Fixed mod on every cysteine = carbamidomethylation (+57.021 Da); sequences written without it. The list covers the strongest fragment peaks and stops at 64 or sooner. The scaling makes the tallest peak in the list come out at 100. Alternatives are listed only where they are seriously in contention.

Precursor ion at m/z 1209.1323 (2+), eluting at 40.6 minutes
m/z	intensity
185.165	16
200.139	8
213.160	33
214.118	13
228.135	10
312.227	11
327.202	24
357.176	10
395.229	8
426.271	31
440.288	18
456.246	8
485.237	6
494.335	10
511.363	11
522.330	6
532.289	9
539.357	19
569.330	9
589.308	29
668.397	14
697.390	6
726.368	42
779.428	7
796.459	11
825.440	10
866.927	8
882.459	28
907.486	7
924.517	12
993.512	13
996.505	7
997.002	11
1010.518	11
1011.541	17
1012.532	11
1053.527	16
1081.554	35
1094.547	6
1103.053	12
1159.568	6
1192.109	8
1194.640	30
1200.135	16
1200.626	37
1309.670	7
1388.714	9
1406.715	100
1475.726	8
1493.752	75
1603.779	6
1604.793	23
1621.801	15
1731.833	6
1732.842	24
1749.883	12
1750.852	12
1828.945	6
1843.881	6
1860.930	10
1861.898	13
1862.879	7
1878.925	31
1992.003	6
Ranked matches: {"VLVNIEQQSPDIAQGVHGHFTK": 0.99}
Precursor error: +0.1 ppm | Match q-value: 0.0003 | Precursor neutral mass: 2416.250 Da | Order taken from the database: V1-L2, F20-K22
Ion assignments:
185.165	16	a2
200.139	8	internal NI-CO
213.160	33	b2
214.118	13	internal VN
228.135	10	internal NI
312.227	11	b3
327.202	24	internal LVN
357.176	10	internal NIE
395.229	8	y3
426.271	31	b4
440.288	18	internal LVNI
456.246	8	internal VNIE
485.237	6	internal NIEQ
494.335	10	?
511.363	11	a5
522.330	6	b5-NH3
532.289	9	y4
539.357	19	b5
569.330	9	?
589.308	29	y5
668.397	14	b6
697.390	6	?
726.368	42	y6
779.428	7	b7-NH3
796.459	11	b7
825.440	10	y7
866.927	8	y16-NH3²⁺
882.459	28	y8
907.486	7	b8-NH3
924.517	12	b8
993.512	13	?
996.505	7	y18²⁺
997.002	11	y18²⁺ iso1
1010.518	11	y9
1011.541	17	b9
1012.532	11	?
1053.527	16	y19²⁺
1081.554	35	y10
1094.547	6	y20-NH3²⁺
1103.053	12	y20²⁺
1159.568	6	?
1192.109	8	?
1194.640	30	y11
1200.135	16	p-H2O²⁺
1200.626	37	p-NH3²⁺
1309.670	7	y12
1388.714	9	y13-H2O
1406.715	100	y13
1475.726	8	y14-H2O
1493.752	75	y14
1603.779	6	y15-H2O
1604.793	23	y15-NH3
1621.801	15	y15
1731.833	6	y16-H2O
1732.842	24	y16-NH3
1749.883	12	y16
1750.852	12	?
1828.945	6	b17
1843.881	6	?
1860.930	10	y17-H2O
1861.898	13	y17-NH3
1862.879	7	?
1878.925	31	y17
1992.003	6	y18

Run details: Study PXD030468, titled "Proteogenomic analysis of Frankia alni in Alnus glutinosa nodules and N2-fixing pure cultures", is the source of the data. Recorded for this sample: organism: Frankia alni; strain: ACN14a. The protease used was trypsin. MS instrument: Q Exactive HF.